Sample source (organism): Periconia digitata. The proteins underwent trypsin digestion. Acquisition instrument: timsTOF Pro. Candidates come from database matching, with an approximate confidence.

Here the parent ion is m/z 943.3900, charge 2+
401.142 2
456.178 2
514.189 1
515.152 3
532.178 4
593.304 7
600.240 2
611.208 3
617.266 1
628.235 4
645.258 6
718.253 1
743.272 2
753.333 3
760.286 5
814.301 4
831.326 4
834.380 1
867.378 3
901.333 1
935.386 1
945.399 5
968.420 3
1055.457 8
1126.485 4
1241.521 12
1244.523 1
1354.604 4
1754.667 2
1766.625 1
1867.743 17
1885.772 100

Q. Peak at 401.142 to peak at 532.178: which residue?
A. The gap amounts to 131.036; the matching residue is methionine (M) at residue mass 131.040.

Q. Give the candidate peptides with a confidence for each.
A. NGDNMIDASTNC(+57.02)PWYK
Confidence: firm, 99%

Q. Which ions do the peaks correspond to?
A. 593.304 = y4; 753.333 = y5; 867.378 = y6; 968.420 = y7; 1055.457 = y8; 1126.485 = y9; 1241.521 = y10; 1354.604 = y11; 401.142 = b4; 532.178 = b5; 645.258 = b6; 760.286 = b7; 831.326 = b8; 515.152 = b5-NH3; 628.235 = b6-NH3; 743.272 = b7-NH3; 814.301 = b8-NH3; 901.333 = b9-NH3; 617.266 = a6; 1885.772 = parent

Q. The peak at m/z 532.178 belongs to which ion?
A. That peak, m/z 532.178, is b5: the first 5 residues (NGDNM), charge 1+.

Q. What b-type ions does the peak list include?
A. b4, b5, b6, b7 and b8.

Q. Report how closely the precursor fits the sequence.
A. Expected m/z 943.3958; deviation -6.2 ppm.